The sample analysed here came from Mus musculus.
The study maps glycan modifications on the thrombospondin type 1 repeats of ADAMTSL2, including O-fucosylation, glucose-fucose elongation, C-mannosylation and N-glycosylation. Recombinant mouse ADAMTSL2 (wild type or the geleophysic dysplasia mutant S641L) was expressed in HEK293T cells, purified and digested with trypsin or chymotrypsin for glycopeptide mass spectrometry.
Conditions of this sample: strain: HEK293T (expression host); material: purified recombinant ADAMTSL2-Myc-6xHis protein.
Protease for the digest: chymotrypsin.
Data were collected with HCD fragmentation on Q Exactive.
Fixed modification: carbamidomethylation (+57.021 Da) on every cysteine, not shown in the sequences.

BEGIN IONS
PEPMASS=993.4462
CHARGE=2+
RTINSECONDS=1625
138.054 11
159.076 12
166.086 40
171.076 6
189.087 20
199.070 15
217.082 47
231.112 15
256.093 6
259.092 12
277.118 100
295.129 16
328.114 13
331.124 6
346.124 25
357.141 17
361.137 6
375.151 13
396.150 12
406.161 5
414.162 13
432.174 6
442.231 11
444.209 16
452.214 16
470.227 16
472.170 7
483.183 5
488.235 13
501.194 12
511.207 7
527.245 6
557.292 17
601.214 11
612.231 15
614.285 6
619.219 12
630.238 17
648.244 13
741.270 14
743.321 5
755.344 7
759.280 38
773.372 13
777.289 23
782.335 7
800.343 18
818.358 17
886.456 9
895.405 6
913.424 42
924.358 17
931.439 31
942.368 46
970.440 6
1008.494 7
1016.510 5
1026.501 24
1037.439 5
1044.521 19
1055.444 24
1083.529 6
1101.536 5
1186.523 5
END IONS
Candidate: SAN(deam)TISDQLLGTGSESEEF [very likely, 95%]
Mods: deamidation on N3
Precursor error: +1.5 ppm
Intensity explained: 65%
Backbone bonds with an ion: 10 of 18
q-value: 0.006
Observed mass: 1984.878 Da
Residues whose order the peaks leave open: S1-A2, N3-T4, S6-Q8, T12-E15, S16-E17
Fragment annotation:
159.076 b2+
166.086 y1+
189.087 N(deam)T-CO internal
199.070 N(deam)T-H2O internal
217.082 N(deam)T internal
256.093 b3-H2O+
259.092 EE internal
277.118 y2-H2O+
295.129 y2+
328.114 ESE-H2O internal
331.124 SDQ internal
346.124 ESE internal
357.141 b4-H2O+
361.137 GSES internal
375.151 b4+
406.161 y3-H2O+
444.209 ISDQ internal
470.227 b5-H2O+
488.235 b5+
511.207 y4+
800.343 b8-H2O+
818.358 b8+
913.424 b9-H2O+
924.358 y9-H2O+
931.439 b9+
942.368 y9+
1026.501 b10-H2O+
1037.439 y10-H2O+
1044.521 b10+
1055.444 y10+
1083.529 b11-H2O+
1101.536 b11+